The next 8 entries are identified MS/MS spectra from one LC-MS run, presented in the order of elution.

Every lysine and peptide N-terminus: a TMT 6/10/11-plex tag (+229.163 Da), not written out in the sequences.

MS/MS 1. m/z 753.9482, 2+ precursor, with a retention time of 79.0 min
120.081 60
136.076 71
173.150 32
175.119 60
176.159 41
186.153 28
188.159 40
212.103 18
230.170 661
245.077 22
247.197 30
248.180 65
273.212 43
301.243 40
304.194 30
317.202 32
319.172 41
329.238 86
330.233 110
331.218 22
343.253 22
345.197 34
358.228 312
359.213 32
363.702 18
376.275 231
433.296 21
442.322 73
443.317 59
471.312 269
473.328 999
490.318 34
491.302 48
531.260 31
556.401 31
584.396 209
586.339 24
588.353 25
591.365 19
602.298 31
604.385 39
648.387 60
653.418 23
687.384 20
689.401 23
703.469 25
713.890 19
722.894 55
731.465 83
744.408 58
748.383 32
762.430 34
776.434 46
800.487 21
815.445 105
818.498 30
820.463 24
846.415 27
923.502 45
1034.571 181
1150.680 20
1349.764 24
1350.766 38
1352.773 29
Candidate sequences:
- QLLFSTDPK	confident, 99%
Elemental formula: C64[13C]8H117N13[15N]2O19
Error: -2.7 ppm
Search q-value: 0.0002
Observed mass: 1505.882 Da
Labelled peaks:
120.081 60 imm(F)
136.076 71 none
173.150 32 none
175.119 60 none
176.159 41 none
186.153 28 none
188.159 40 none
212.103 18 none
230.170 661 tag ion
245.077 22 none
247.197 30 none
248.180 65 none
273.212 43 none
301.243 40 none
304.194 30 none
317.202 32 none
319.172 41 none
329.238 86 none
330.233 110 a(1)
331.218 22 none
343.253 22 none
345.197 34 none
358.228 312 b(1)
359.213 32 none
363.702 18 none
376.275 231 y(1)
433.296 21 none
442.322 73 none
443.317 59 a(2)
471.312 269 b(2)
473.328 999 y(2)
490.318 34 none
491.302 48 none
531.260 31 none
556.401 31 a(3)
584.396 209 b(3)
586.339 24 none
588.353 25 y(3)
591.365 19 none
602.298 31 none
604.385 39 none
648.387 60 none
653.418 23 none
687.384 20 none
689.401 23 y(4)
703.469 25 a(4)
713.890 19 none
722.894 55 none
731.465 83 b(4)
744.408 58 none
748.383 32 none
762.430 34 none
776.434 46 y(5)
800.487 21 b(5)-H2O
815.445 105 none
818.498 30 b(5)
820.463 24 none
846.415 27 none
923.502 45 y(6)
1034.571 181 b(7)
1150.680 20 none
1349.764 24 none
1350.766 38 none
1352.773 29 none

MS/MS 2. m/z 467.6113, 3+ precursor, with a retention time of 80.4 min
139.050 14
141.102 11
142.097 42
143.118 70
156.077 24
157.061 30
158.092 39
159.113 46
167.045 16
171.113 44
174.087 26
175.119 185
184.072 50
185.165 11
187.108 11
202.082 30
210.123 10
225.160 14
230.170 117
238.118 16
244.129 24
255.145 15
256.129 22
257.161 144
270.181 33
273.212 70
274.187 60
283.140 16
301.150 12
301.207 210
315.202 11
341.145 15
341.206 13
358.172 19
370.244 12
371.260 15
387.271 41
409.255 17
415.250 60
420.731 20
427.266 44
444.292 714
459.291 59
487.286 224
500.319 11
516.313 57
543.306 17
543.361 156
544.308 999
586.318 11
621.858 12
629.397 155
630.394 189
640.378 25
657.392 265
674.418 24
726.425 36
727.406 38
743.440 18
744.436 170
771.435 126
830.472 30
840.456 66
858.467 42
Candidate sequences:
- AWGINSVGIVR	confident, 99%
Elemental formula: C61[13C]4H106N17[15N]O16
Error: -1.3 ppm
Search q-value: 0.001
Observed mass: 1399.812 Da
Labelled peaks:
139.050 14 none
141.102 11 none
142.097 42 none
143.118 70 int(GI-CO)
156.077 24 none
157.061 30 none
158.092 39 y(1)-NH3
159.113 46 int(SV-CO)
167.045 16 none
171.113 44 int(GI)
174.087 26 int(NS-CO)
175.119 185 y(1)
184.072 50 int(NS-H2O)
185.165 11 none
187.108 11 int(SV)
202.082 30 int(NS)
210.123 10 none
225.160 14 none
230.170 117 tag ion
238.118 16 none
244.129 24 int(SVG)
255.145 15 none
256.129 22 none
257.161 144 y(2)-NH3
270.181 33 int(VGI)
273.212 70 a(1)
274.187 60 y(2)
283.140 16 int(NSV-H2O)
301.150 12 int(NSV)
301.207 210 b(1)
315.202 11 none
341.145 15 none
341.206 13 none
358.172 19 int(NSVG)
370.244 12 y(3)-NH3
371.260 15 none
387.271 41 y(3)
409.255 17 none
415.250 60 none
420.731 20 none
427.266 44 y(4)-NH3
444.292 714 y(4)
459.291 59 a(2)
487.286 224 b(2)
500.319 11 none
516.313 57 a(3)
543.306 17 none
543.361 156 y(5)
544.308 999 b(3)
586.318 11 none
621.858 12 none
629.397 155 a(4)
630.394 189 y(6)
640.378 25 none
657.392 265 b(4)
674.418 24 none
726.425 36 y(7)-H2O
727.406 38 y(7)-NH3
743.440 18 a(5)
744.436 170 y(7)
771.435 126 b(5)
830.472 30 a(6)
840.456 66 b(6)-H2O
858.467 42 b(6)

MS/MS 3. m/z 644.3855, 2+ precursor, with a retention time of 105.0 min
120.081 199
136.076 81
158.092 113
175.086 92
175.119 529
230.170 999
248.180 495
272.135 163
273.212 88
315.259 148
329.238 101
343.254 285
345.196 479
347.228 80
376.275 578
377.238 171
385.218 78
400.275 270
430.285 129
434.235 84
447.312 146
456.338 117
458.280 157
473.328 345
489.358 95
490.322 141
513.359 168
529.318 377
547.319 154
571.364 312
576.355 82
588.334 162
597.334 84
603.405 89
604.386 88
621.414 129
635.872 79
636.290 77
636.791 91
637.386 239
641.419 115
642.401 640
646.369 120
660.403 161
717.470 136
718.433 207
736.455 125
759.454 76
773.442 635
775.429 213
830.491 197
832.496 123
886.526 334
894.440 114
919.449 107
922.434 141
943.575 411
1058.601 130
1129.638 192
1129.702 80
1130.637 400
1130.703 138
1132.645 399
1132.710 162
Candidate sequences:
- DIAIMLLNR	confident, 99%
Elemental formula: C54[13C]4H103N14[15N]O15S
Error: -1.5 ppm
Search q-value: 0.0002
Observed mass: 1286.756 Da
Labelled peaks:
120.081 199 none
136.076 81 none
158.092 113 y(1)-NH3
175.086 92 none
175.119 529 y(1)
230.170 999 tag ion
248.180 495 none
272.135 163 y(2)-NH3
273.212 88 none
315.259 148 none
329.238 101 none
343.254 285 none
345.196 479 b(1)
347.228 80 none
376.275 578 none
377.238 171 none
385.218 78 y(3)-NH3
400.275 270 none
430.285 129 a(2)
434.235 84 none
447.312 146 none
456.338 117 none
458.280 157 b(2)
473.328 345 none
489.358 95 none
490.322 141 none
513.359 168 none
529.318 377 b(3)
547.319 154 none
571.364 312 none
576.355 82 none
588.334 162 none
597.334 84 none
603.405 89 none
604.386 88 none
621.414 129 none
635.872 79 precursor-NH3^2
636.290 77 none
636.791 91 none
637.386 239 none
641.419 115 none
642.401 640 b(4)
646.369 120 y(5)
660.403 161 none
717.470 136 none
718.433 207 none
736.455 125 none
759.454 76 y(6)
773.442 635 b(5)
775.429 213 none
830.491 197 y(7)
832.496 123 none
886.526 334 b(6)
894.440 114 none
919.449 107 none
922.434 141 none
943.575 411 y(8)
1058.601 130 none
1129.638 192 none
1129.702 80 none
1130.637 400 none
1130.703 138 none
1132.645 399 none
1132.710 162 none

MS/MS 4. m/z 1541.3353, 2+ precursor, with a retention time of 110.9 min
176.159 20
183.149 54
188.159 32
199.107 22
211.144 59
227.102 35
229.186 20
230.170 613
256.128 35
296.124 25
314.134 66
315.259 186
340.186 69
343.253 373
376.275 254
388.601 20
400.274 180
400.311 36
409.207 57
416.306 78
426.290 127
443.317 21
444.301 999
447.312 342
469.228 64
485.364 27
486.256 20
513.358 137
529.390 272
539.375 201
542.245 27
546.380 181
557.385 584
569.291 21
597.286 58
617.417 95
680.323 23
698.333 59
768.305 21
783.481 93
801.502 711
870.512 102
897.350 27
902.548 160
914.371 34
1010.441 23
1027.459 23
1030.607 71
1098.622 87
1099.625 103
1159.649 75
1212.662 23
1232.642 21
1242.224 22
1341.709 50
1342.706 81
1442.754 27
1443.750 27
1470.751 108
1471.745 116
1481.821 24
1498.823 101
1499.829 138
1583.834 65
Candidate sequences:
- ITIPESIDNEELPLEEQTPSAVAK	confident, 99%
Elemental formula: C130[13C]8H227N29[15N]2O47
Error: +0.8 ppm
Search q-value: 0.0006
Observed mass: 3080.656 Da
Labelled peaks:
176.159 20 none
183.149 54 int(IP-CO)
188.159 32 none
199.107 22 int(TP)
211.144 59 int(IP)
227.102 35 int(PE)
229.186 20 none
230.170 613 tag ion
256.128 35 int(PSA)
296.124 25 int(PES-H2O)
314.134 66 int(PES)
315.259 186 a(1)
340.186 69 int(IPE)
343.253 373 b(1)
376.275 254 y(1)
388.601 20 none
400.274 180 none
400.311 36 none
409.207 57 none
416.306 78 a(2)
426.290 127 b(2)-H2O
443.317 21 none
444.301 999 b(2)
447.312 342 y(2)
469.228 64 int(EELP)
485.364 27 none
486.256 20 none
513.358 137 none
529.390 272 a(3)
539.375 201 b(3)-H2O
542.245 27 int(PESID)
546.380 181 y(3)
557.385 584 b(3)
569.291 21 none
597.286 58 int(PLEEQ)
617.417 95 y(4)
680.323 23 none
698.333 59 int(PLEEQT)
768.305 21 none
783.481 93 b(5)
801.502 711 y(6)
870.512 102 b(6)
897.350 27 none
902.548 160 y(7)
914.371 34 none
1010.441 23 none
1027.459 23 none
1030.607 71 y(8)
1098.622 87 b(8)
1099.625 103 b(8) M+1
1159.649 75 y(9)
1212.662 23 b(9)
1232.642 21 none
1242.224 22 none
1341.709 50 b(10)
1342.706 81 b(10) M+1
1442.754 27 a(11)
1443.750 27 a(11) M+1
1470.751 108 b(11)
1471.745 116 b(11) M+1
1481.821 24 none
1498.823 101 y(12)
1499.829 138 y(12) M+1
1583.834 65 b(12)

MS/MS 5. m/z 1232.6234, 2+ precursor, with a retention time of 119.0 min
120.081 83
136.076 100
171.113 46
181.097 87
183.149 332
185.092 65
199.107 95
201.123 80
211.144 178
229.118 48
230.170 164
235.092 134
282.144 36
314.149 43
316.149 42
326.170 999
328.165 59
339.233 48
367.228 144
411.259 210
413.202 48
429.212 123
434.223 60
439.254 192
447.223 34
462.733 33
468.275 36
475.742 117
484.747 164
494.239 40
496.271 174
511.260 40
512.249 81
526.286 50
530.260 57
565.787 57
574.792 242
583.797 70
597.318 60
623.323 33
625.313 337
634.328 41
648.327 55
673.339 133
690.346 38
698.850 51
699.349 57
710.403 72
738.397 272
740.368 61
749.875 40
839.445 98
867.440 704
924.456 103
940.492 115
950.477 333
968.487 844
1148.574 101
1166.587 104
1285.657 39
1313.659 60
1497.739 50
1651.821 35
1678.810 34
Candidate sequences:
- HEELETPTFTTYIPIDISE	confident, 99%
Elemental formula: C109[13C]4H171N22[15N]O38
Error: +2.5 ppm
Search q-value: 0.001
Observed mass: 2463.232 Da
Labelled peaks:
120.081 83 imm(F)
136.076 100 imm(Y)
171.113 46 int(TP-CO)
181.097 87 int(TP-H2O)
183.149 332 int(IP-CO)
185.092 65 none
199.107 95 int(TP)
201.123 80 int(IS)
211.144 178 int(IP)
229.118 48 int(ID)
230.170 164 tag ion
235.092 134 y(2)
282.144 36 none
314.149 43 none
316.149 42 int(DIS)
326.170 999 int(PID)
328.165 59 none
339.233 48 a(1)
367.228 144 b(1)
411.259 210 none
413.202 48 none
429.212 123 none
434.223 60 none
439.254 192 int(IPID)
447.223 34 int(TPTF)
462.733 33 none
468.275 36 a(2)
475.742 117 none
484.747 164 none
494.239 40 none
496.271 174 b(2)
511.260 40 none
512.249 81 none
526.286 50 int(PIDIS)
530.260 57 none
565.787 57 none
574.792 242 none
583.797 70 none
597.318 60 a(3)
623.323 33 none
625.313 337 b(3)
634.328 41 none
648.327 55 b(9)-H2O^2
673.339 133 y(6)
690.346 38 none
698.850 51 b(10)-H2O^2
699.349 57 b(10)-H2O^2 M+1
710.403 72 a(4)
738.397 272 b(4)
740.368 61 none
749.875 40 none
839.445 98 a(5)
867.440 704 b(5)
924.456 103 none
940.492 115 a(6)
950.477 333 b(6)-H2O
968.487 844 b(6)
1148.574 101 b(8)-H2O
1166.587 104 b(8)
1285.657 39 a(9)
1313.659 60 b(9)
1497.739 50 b(11)-H2O
1651.821 35 none
1678.810 34 b(12)

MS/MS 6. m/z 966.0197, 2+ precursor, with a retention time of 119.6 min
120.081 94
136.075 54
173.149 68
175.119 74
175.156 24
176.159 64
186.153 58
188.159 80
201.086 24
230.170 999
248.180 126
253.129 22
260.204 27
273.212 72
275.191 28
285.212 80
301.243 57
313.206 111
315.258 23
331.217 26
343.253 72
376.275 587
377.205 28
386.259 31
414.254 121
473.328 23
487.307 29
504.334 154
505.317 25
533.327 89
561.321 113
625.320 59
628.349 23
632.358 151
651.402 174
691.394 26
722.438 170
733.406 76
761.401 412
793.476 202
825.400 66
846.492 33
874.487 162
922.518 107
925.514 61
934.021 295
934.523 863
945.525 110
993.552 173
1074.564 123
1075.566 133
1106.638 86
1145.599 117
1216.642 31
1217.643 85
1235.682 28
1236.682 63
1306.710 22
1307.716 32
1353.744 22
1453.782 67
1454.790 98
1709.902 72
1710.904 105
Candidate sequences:
- M(ox)TFAEIAEAAFQK	confident, 99%
Elemental formula: C82[13C]8H141N17[15N]2O25S
Error: -1.4 ppm
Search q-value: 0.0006
Observed mass: 1930.025 Da
Labelled peaks:
120.081 94 imm(F)
136.075 54 none
173.149 68 none
175.119 74 none
175.156 24 none
176.159 64 none
186.153 58 none
188.159 80 none
201.086 24 none
230.170 999 tag ion
248.180 126 none
253.129 22 none
260.204 27 none
273.212 72 none
275.191 28 none
285.212 80 none
301.243 57 none
313.206 111 none
315.258 23 none
331.217 26 none
343.253 72 none
376.275 587 y(1)
377.205 28 b(1)
386.259 31 none
414.254 121 b(2)-CH4SO
473.328 23 none
487.307 29 y(2)-NH3
504.334 154 y(2)
505.317 25 none
533.327 89 none
561.321 113 b(3)-CH4SO
625.320 59 b(3)
628.349 23 none
632.358 151 b(4)-CH4SO
651.402 174 y(3)
691.394 26 none
722.438 170 y(4)
733.406 76 none
761.401 412 b(5)-CH4SO
793.476 202 y(5)
825.400 66 b(5)
846.492 33 none
874.487 162 b(6)-CH4SO
922.518 107 y(6)
925.514 61 none
934.021 295 precursor-CH4SO^2
934.523 863 none
945.525 110 b(7)-CH4SO
993.552 173 y(7)
1074.564 123 b(8)-CH4SO
1075.566 133 b(8)-CH4SO M+1
1106.638 86 y(8)
1145.599 117 b(9)-CH4SO
1216.642 31 b(10)-CH4SO
1217.643 85 none
1235.682 28 y(9)
1236.682 63 none
1306.710 22 y(10)
1307.716 32 y(10) M+1
1353.744 22 none
1453.782 67 y(11)
1454.790 98 y(11) M+1
1709.902 72 none
1710.904 105 none

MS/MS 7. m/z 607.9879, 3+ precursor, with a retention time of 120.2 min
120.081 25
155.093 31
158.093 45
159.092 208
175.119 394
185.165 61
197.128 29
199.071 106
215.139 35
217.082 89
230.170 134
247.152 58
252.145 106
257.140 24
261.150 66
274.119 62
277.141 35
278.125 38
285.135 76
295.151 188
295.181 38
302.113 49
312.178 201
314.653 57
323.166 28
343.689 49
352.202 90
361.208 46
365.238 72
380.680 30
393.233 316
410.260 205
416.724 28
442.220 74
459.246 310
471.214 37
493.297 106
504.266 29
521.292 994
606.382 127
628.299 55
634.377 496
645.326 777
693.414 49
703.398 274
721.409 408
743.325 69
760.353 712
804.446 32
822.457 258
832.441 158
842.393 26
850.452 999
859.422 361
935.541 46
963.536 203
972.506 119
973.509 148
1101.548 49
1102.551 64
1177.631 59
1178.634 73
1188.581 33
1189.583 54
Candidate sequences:
- YQLSELVDWFHR	confident, 99%
Elemental formula: C83[13C]4H125N20[15N]O22
Error: +0.3 ppm
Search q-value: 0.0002
Observed mass: 1820.942 Da
Labelled peaks:
120.081 25 imm(F)
155.093 31 none
158.093 45 y(1)-NH3
159.092 208 imm(W)
175.119 394 y(1)
185.165 61 none
197.128 29 none
199.071 106 int(SE-H2O)
215.139 35 none
217.082 89 int(SE)
230.170 134 tag ion
247.152 58 none
252.145 106 none
257.140 24 int(FH-CO)
261.150 66 none
274.119 62 int(DW-CO)
277.141 35 none
278.125 38 none
285.135 76 int(FH)
295.151 188 y(2)-NH3
295.181 38 none
302.113 49 int(DW)
312.178 201 y(2)
314.653 57 y(4)-NH3^2
323.166 28 y(4)^2
343.689 49 none
352.202 90 none
361.208 46 none
365.238 72 a(1)
380.680 30 y(5)^2
393.233 316 b(1)
410.260 205 none
416.724 28 none
442.220 74 y(3)-NH3
459.246 310 y(3)
471.214 37 int(WFH)
493.297 106 a(2)
504.266 29 b(2)-NH3
521.292 994 b(2)
606.382 127 a(3)
628.299 55 y(4)-NH3
634.377 496 b(3)
645.326 777 y(4)
693.414 49 a(4)
703.398 274 b(4)-H2O
721.409 408 b(4)
743.325 69 y(5)-NH3
760.353 712 y(5)
804.446 32 none
822.457 258 a(5)
832.441 158 b(5)-H2O
842.393 26 y(6)-NH3
850.452 999 b(5)
859.422 361 y(6)
935.541 46 a(6)
963.536 203 b(6)
972.506 119 y(7)
973.509 148 none
1101.548 49 y(8)
1102.551 64 y(8) M+1
1177.631 59 b(8)
1178.634 73 b(8) M+1
1188.581 33 y(9)
1189.583 54 none

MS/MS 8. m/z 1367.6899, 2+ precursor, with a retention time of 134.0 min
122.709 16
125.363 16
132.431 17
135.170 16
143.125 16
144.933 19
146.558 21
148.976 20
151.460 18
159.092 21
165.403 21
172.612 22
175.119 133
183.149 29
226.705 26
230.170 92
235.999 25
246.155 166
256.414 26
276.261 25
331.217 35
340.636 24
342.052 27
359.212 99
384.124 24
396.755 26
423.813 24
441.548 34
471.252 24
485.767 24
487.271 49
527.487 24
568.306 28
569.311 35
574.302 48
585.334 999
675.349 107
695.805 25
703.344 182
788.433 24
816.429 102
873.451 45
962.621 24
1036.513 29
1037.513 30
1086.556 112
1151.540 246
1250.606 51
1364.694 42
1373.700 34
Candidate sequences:
- EQSELGYDVIGLDWTVDPLEAR	confident, 99%
Elemental formula: C119[13C]4H189N28[15N]O41
Error: -1.7 ppm
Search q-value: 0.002
Observed mass: 2733.365 Da
Labelled peaks:
122.709 16 none
125.363 16 none
132.431 17 none
135.170 16 none
143.125 16 none
144.933 19 none
146.558 21 none
148.976 20 none
151.460 18 none
159.092 21 imm(W)
165.403 21 none
172.612 22 none
175.119 133 y(1)
183.149 29 none
226.705 26 none
230.170 92 tag ion
235.999 25 none
246.155 166 y(2)
256.414 26 none
276.261 25 none
331.217 35 a(1)
340.636 24 none
342.052 27 none
359.212 99 b(1)
384.124 24 none
396.755 26 none
423.813 24 none
441.548 34 none
471.252 24 y(4)-NH3
485.767 24 none
487.271 49 b(2)
527.487 24 none
568.306 28 y(5)-NH3
569.311 35 none
574.302 48 b(3)
585.334 999 y(5)
675.349 107 a(4)
695.805 25 none
703.344 182 b(4)
788.433 24 a(5)
816.429 102 b(5)
873.451 45 b(6)
962.621 24 none
1036.513 29 b(7)
1037.513 30 b(7) M+1
1086.556 112 y(9)
1151.540 246 b(8)
1250.606 51 b(9)
1364.694 42 none
1373.700 34 none

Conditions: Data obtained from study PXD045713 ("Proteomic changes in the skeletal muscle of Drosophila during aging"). The specimen is from Drosophila melanogaster. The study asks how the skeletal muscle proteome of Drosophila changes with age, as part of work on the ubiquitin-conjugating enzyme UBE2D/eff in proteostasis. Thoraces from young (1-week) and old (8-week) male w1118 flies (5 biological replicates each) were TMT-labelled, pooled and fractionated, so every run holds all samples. The sample was digested using trypsin. Instrument: Orbitrap Fusion (fragmentation by HCD).